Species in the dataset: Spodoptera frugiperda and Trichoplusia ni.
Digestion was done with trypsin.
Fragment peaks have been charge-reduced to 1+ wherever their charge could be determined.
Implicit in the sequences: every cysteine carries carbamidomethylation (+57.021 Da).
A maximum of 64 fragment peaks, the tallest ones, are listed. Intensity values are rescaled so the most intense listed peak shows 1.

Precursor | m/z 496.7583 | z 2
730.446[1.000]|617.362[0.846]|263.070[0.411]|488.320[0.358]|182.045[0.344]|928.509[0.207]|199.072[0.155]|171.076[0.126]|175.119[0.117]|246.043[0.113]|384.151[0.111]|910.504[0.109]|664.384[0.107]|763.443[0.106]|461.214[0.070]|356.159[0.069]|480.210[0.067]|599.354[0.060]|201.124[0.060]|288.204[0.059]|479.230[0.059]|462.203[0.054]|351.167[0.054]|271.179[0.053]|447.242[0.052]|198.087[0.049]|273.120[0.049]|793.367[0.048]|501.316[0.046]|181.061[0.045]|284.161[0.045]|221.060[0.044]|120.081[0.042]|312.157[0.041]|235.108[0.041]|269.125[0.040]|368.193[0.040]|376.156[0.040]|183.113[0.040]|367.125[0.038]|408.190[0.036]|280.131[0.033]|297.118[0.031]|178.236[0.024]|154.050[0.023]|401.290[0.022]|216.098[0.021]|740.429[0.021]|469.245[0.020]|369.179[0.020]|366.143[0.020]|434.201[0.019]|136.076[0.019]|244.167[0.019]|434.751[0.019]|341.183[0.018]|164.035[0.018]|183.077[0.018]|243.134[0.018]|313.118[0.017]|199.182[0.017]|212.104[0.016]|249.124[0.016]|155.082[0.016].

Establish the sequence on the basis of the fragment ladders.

The 2+ precursor at m/z 496.7583 corresponds to a neutral mass of 991.502 Da.

Reading from the C-terminal end, the y series starts at water plus a proton (19.018):
y1 175.119: +156.101 = R
y2 288.204: +113.085 = L/I
y3 401.290: +113.086 = L/I
y4 488.320: +87.030 = S
y5 617.362: +129.042 = E
y6 730.446: +113.084 = L/I
From the final y ion to the whole peptide (MH+): 262.06 = perhaps D + M(+15.99), or M + M (order unknown)

We read the b series from the N-terminus, starting from a proton (1.007):
b2 263.070: +262.063 = perhaps D + M(+15.99), or M + M (order unknown)
b3 376.156: +113.086 = L/I

These singly charged ions give only part of the sequence: <gap 262.063>LESLLR. Any L could be I.

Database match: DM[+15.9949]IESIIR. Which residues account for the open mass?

262.063 Da is DM[+15.9949], whose residues add up to 262.062.
Calculated mass 991.501 Da; observed 991.502 Da.

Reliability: 99%
Ion assignments: y1 = 175.119 | y2 = 288.204 | y3 = 401.290 | y4 = 488.320 | y5 = 617.362 | y6 = 730.446 | b2 = 263.070 | b3 = 376.156 | y2-NH3 = 271.179 | y5-H2O = 599.354 | b2-CH4SO = 199.072 | b3-CH4SO = 312.157 | internal SI-H2O = 183.113 | internal SI = 201.124 | internal IE = 243.134